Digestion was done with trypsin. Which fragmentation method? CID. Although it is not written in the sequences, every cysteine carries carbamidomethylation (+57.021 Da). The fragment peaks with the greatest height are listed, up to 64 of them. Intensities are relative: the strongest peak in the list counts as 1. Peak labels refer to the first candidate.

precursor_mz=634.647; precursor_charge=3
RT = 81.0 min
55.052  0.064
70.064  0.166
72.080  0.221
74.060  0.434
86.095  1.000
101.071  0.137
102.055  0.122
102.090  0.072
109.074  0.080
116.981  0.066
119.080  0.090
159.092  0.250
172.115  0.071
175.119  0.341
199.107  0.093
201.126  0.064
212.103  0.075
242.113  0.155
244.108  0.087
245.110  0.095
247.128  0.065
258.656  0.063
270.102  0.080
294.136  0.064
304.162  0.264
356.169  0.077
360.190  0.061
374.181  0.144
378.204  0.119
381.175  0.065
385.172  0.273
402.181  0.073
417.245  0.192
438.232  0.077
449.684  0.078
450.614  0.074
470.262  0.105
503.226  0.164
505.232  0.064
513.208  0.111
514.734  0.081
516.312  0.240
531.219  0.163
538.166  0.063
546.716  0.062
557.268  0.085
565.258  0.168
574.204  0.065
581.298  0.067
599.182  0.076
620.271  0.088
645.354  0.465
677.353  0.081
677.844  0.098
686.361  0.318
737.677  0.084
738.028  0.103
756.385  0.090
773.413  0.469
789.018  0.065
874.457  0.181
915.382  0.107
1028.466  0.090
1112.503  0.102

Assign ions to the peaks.
y(1) +R (175.119), y(2) +E (304.162), y(3) +L (417.245), y(4) +V (516.312), y(4) 2+ (258.656), y(5) +E (645.354), y(6) +Q (773.413), y(7) +T (874.457), y(12) 2+ (686.361), b(4) (402.181), b(5) +E (531.219), b(9) (915.382), b(10) +I (1028.466), y(6)-NH3 (756.385), y(6)-H2O 2+ (378.204), y(12)-H2O 2+ (677.353), y(12)-NH3 2+ (677.844), b(5)-H2O (513.208), a(4) (374.181), a(5) (503.226), PT internal (199.107), GW internal (244.108), PTAD internal (385.172), QEVL internal (470.262), P immonium (70.064), V immonium (72.080), T immonium (74.060), L/I immonium (86.095), Q immonium (101.071), E immonium (102.055), W immonium (159.092)

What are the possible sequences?
1. GTGWEPTADITQEVLER, secure, 99%

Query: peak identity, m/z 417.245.
Peak m/z 417.245 -> y(3): the last 3 residues (LER), charge 1+.

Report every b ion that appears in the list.
b4, b5, b9 and b10.

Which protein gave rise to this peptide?
(2Fe-2S)-binding protein (fdx, I3R5R2), residues 27 to 43.